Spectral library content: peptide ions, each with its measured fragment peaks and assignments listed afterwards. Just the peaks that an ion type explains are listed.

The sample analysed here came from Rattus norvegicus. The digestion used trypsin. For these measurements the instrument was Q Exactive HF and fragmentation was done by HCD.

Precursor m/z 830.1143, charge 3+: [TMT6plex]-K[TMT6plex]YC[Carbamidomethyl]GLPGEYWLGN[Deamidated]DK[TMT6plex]
136.076	436	Y immonium
159.092	232	W immonium
230.171	999	whole tag
376.276	986	y1
491.304	482	y2
540.820	438	b5^2
606.333	224	y3
663.353	947	y4
682.379	568	b8^2
763.908	688	b9^2
776.439	424	y5
824.440	153	precursor-NH3^3
856.947	254	b10^2
962.520	211	y6
1080.636	330	b5
Reliability: high

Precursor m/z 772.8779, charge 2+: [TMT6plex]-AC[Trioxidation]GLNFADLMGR
120.081	156	F immonium
158.092	123	y1-NH3
175.119	999	y1
230.170	274	whole tag
232.141	266	y2
245.132	90	int LM
273.212	117	a1
301.207	336	b1
363.181	167	y3
452.202	164	b2
476.266	396	y4
509.223	863	b3
591.291	161	y5
622.304	95	b4
662.332	202	y6
809.398	256	y7
906.410	92	y8-NH3
923.441	542	y8
1036.528	250	y9
1093.547	678	y10
Reliability: fairly high